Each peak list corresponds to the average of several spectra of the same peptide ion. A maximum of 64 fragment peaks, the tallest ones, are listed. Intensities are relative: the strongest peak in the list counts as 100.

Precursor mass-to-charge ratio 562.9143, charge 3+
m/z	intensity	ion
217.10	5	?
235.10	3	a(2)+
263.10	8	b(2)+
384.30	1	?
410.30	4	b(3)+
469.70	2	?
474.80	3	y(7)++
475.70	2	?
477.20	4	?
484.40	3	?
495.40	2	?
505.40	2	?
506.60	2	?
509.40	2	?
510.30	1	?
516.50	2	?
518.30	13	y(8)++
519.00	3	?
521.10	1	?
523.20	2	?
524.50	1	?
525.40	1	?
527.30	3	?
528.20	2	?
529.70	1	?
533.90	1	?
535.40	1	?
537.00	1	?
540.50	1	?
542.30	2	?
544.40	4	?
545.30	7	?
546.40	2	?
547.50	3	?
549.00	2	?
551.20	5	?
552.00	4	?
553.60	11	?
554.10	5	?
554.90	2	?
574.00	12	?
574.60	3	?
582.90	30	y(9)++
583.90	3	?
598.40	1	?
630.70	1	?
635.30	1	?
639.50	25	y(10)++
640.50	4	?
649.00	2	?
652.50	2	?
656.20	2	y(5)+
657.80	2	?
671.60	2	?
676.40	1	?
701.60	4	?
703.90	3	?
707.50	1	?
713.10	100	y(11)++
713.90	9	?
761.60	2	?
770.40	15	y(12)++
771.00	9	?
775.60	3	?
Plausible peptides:
#1 FDFLESYENEKEH [secure]
Molecular formula: C76H103N17O27; Monoisotopic mass: 1685.7209 Da; Matched intensity: 56%; Protein's organism: Schizosaccharomyces pombe

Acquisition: Organism of origin: Schizosaccharomyces pombe. Fragmented using CID. MS2 resolution: low (0.5 m/z tolerance).